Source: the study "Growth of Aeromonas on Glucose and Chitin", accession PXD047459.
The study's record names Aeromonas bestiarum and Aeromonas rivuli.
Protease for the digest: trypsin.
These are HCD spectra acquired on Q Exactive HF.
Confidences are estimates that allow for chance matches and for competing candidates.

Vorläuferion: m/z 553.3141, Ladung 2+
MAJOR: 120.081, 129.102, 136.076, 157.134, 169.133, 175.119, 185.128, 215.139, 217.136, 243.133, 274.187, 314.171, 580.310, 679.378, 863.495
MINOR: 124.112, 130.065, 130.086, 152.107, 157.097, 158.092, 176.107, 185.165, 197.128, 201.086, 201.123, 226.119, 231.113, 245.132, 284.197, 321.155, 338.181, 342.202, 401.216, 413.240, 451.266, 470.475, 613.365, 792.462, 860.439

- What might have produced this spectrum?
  {"LEALVEIYR": "99%"}

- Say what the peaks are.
  175.119 y1+, 338.181 y2+, 451.266 y3+, 580.310 y4+, 679.378 y5+, 792.462 y6+, 863.495 y7+, 243.133 b2+, 314.171 b3+, 158.092 y1-NH3+, 321.155 y2-NH3+, 215.139 a2+, 157.134 internal-AL-CO, 185.128 internal-AL, 201.086 internal-EA, 284.197 internal-ALV, 342.202 internal-LVE, 413.240 internal-EALV, 136.076 Y immonium

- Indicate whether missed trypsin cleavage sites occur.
  None present.